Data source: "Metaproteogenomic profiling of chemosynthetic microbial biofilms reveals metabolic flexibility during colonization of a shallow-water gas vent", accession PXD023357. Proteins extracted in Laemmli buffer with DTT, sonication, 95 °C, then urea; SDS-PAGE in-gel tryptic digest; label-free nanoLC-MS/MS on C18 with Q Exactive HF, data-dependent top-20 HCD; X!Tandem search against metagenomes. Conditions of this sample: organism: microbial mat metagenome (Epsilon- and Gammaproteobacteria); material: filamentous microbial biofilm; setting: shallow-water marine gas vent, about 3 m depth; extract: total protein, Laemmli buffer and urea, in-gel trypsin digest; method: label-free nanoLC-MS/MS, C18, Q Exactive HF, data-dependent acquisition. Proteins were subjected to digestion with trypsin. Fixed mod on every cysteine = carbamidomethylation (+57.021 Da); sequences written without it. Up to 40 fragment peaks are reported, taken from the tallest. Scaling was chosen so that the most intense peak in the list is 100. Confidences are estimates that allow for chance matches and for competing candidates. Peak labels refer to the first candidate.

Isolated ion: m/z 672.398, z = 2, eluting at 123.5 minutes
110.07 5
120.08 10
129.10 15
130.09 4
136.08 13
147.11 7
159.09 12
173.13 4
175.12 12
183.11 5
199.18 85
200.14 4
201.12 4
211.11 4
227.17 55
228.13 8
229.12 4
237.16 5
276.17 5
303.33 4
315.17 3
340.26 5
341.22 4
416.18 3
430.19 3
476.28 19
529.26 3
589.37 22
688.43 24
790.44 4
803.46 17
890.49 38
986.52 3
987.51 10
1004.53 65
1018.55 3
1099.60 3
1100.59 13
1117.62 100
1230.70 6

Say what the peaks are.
{"y1": 175.12, "y2": 276.17, "y4": 476.28, "y5": 589.37, "y6": 688.43, "y7": 803.46, "y8": 890.49, "y9": 1004.53, "y10": 1117.62, "y11": 1230.70, "b2": 227.17, "b3": 340.26, "y9-H2O": 986.52, "y9-NH3": 987.51, "y10-H2O": 1099.60, "y10-NH3": 1100.59, "a2": 199.18, "internal IS-CO": 173.13, "internal IS-H2O": 183.11, "internal LN-CO": 200.14, "internal IS": 201.12, "internal LN": 228.13, "internal LNS": 315.17, "internal ILN": 341.22, "internal NSDV": 416.18, "internal LNSD": 430.19}

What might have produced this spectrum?
IILNSDVISITR
Assignment confidence: firm, 99%

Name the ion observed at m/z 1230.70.
m/z 1230.70 = y11; the last 11 residues (ILNSDVISITR), charge 1+.